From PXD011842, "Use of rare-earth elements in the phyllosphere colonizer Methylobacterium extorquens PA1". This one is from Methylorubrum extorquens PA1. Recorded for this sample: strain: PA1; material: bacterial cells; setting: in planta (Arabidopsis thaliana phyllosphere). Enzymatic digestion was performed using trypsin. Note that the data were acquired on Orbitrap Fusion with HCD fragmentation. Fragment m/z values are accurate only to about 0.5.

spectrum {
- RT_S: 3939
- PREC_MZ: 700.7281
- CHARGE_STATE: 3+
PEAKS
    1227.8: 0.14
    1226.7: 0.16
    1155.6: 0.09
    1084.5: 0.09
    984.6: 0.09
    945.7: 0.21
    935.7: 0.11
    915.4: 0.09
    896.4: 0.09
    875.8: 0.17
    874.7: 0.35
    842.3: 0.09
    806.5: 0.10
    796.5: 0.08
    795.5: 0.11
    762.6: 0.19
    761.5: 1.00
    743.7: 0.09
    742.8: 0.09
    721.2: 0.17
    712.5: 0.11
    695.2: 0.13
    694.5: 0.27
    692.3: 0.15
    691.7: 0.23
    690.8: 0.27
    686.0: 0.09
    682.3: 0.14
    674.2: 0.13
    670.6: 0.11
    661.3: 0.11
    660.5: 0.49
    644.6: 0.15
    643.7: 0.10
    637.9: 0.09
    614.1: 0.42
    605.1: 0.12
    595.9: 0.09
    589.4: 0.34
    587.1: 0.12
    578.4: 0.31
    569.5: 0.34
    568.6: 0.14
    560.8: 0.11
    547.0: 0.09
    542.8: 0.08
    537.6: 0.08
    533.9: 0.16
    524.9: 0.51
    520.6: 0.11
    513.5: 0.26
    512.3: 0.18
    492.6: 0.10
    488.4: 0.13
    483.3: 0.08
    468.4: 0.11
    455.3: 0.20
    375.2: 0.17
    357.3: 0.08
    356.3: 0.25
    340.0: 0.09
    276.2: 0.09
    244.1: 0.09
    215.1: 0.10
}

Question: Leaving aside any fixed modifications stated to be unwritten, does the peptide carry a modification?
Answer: No, there is none to report.

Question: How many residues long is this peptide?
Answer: 20 residues in total.

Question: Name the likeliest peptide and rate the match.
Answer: LELRPGETSTAAITATLVTR
Reliability: 99%

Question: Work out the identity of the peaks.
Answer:
276.2 y2
375.2 y3
488.4 y4
589.4 y5
660.5 y6
761.5 y7
874.7 y8
945.7 y9
356.3 b3
512.3 b4
795.5 b7
896.4 b8
492.6 b9^2+
1084.5 b10
542.8 b10^2+
1155.6 b11
578.4 b11^2+
1226.7 b12
614.1 b12^2+
670.6 b13^2+
721.2 b14^2+
533.9 b10-H2O^2+
569.5 b11-H2O^2+
215.1 a2
661.3 y6 13C
762.6 y7 13C
875.8 y8 13C
1227.8 b12 13C